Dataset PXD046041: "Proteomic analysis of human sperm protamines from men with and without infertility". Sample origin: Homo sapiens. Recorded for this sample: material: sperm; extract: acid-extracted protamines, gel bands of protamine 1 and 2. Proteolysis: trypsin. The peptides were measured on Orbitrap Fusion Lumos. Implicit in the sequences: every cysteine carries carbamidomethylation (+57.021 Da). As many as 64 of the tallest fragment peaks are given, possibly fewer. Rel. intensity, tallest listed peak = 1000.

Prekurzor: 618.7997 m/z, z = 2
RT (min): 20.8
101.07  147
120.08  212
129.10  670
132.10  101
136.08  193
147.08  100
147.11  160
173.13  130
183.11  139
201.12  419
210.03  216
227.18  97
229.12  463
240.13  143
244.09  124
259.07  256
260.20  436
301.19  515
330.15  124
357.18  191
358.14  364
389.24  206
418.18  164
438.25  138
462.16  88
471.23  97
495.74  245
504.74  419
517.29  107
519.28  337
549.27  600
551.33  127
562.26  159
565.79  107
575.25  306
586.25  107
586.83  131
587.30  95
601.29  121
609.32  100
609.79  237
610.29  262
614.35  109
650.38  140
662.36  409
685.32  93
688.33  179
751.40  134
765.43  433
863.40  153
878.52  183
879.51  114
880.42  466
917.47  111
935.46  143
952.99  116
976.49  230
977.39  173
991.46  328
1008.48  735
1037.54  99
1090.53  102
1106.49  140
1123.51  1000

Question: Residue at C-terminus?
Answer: Leucine or isoleucine (L/I)

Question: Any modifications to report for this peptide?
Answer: Yes, this peptide has dioxidation on W4.

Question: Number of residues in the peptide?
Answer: 9 amino acid residues.

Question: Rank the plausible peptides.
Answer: LDQW[Dioxidation]LCEKL (probable, 90%)

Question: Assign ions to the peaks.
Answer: {"immonium Q": 101.07, "y1": 132.10, "a2": 201.12, "b2": 229.12, "internal DQ": 244.09, "y2": 260.20, "b3": 357.18, "y3": 389.24, "internal DQW[Dioxidation]": 462.16, "y7-H2O^2": 495.74, "y7^2": 504.74, "y4": 549.27, "y8^2": 562.26, "b4": 575.25, "precursor-H2O^2": 609.79, "precursor-NH3^2": 610.29, "y5": 662.36, "b5": 688.33, "y6-NH3": 863.40, "y6": 880.42, "y7-NH3": 991.46, "y7": 1008.48, "y8-NH3": 1106.49, "y8": 1123.51}

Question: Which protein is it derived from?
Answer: Alpha-lactalbumin (LALBA, P00711, Bos taurus), residues 134 to 142.

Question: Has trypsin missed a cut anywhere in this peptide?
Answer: Yes, 1: after K8.

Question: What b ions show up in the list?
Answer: b2, b3, b4 and b5.